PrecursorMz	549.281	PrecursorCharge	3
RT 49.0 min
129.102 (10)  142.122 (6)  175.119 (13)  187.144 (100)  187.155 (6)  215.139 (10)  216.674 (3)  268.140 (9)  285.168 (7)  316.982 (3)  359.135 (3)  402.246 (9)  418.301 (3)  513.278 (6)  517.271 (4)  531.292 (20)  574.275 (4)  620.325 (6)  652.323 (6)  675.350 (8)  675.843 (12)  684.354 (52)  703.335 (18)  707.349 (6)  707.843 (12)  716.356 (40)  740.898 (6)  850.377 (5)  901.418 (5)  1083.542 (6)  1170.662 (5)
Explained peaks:
y1 +R	175.119
y4 +GGL	402.246
y5 +E	531.292
y7 +GD	703.335
y8 +M(ox)	850.377
y11^2+ +PVT	574.275
y12^2+ +R	652.323
y13^2+ +Q	716.356
b2 +TI	215.139
y5-H2O	513.278
y11-CH4SO	1083.542
y12-CH4SO^2+	620.325
y13-CH4SO^2+	684.354
y13-H2O^2+	707.349
y13-NH3^2+	707.843
a2	187.144
internal QR	285.168
Candidate peptides:
  TIQRPVTM(ox)GDEGGLR (confident)
Modifications: oxidation on M8 | Formula: C67H116N22O24S | Monoisotopic mass: 1644.8254 Da | Matched intensity: 80% | Protein's organism: Homo sapiens | Precursor neutral mass: 1644.821 Da | Stretches of unproven order: T1-I2, P5-T7, G9-D10, G12-L14

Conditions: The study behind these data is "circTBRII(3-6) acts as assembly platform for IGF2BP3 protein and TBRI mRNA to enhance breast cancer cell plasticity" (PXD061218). organism=Homo sapiens. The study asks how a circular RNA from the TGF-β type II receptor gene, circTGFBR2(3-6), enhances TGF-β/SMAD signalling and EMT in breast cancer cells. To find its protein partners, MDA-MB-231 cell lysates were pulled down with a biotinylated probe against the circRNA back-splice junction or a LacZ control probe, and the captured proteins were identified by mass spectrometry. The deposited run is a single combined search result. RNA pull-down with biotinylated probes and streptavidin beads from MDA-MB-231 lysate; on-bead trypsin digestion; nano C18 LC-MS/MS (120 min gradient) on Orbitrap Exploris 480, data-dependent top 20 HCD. Peptides were generated by digestion with trypsin. The peptide ions were fragmented by HCD; the mass spectrometer was Orbitrap Exploris 480.